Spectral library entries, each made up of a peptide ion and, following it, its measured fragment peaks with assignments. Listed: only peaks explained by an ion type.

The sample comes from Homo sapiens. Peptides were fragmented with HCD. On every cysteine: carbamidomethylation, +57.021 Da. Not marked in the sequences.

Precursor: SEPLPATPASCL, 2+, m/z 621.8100
132.101 17 y1
133.042 22 C(cam) immonium
189.086 22 a2
217.080 38 b2
238.116 7 int(PAS-H2O)
252.133 19 int(PAT-H2O)
256.127 16 int(PAS)
270.143 37 int(PAT)
274.119 11 y2-H2O
292.130 45 y2
296.122 7 b3-H2O
308.195 5 int(PLP)
314.132 44 b3
357.175 6 int(TPAS)
379.162 21 y3
379.232 10 int(PLPA)
399.220 9 a4
409.204 5 b4-H2O
416.159 13 int(PASC)
427.217 11 b4
438.232 10 int(PATPA)
450.197 5 y4
480.279 15 int(PLPAT)
524.269 3 b5
525.266 5 int(PATPAS)
529.241 11 y5-H2O
547.251 100 y5
678.338 11 b7-H2O
696.351 10 b7
798.374 9 y8-H2O
816.388 24 y8
Confidence: probable

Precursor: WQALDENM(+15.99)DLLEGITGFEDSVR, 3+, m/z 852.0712
120.082 6 F immonium
159.093 8 W immonium
175.120 12 y1
187.072 3 int(EG)
243.136 4 int(LE)
272.161 3 int(GIT)
274.187 3 y2
298.122 4 b2-NH3
300.158 13 int(ALD)
315.148 15 b2
361.222 19 y3
377.119 6 int(NM(+15.99)D)
386.184 20 b3
476.253 16 y4
499.274 3 b4
605.294 16 y5
614.301 5 b5
752.367 19 y6
809.386 78 y7
910.435 100 y8
1080.541 48 y10
1119.444 32 b9
1209.587 31 y11
1215.520 6 b10-NH3
1232.539 21 b10
1322.668 5 y12
Confidence: confident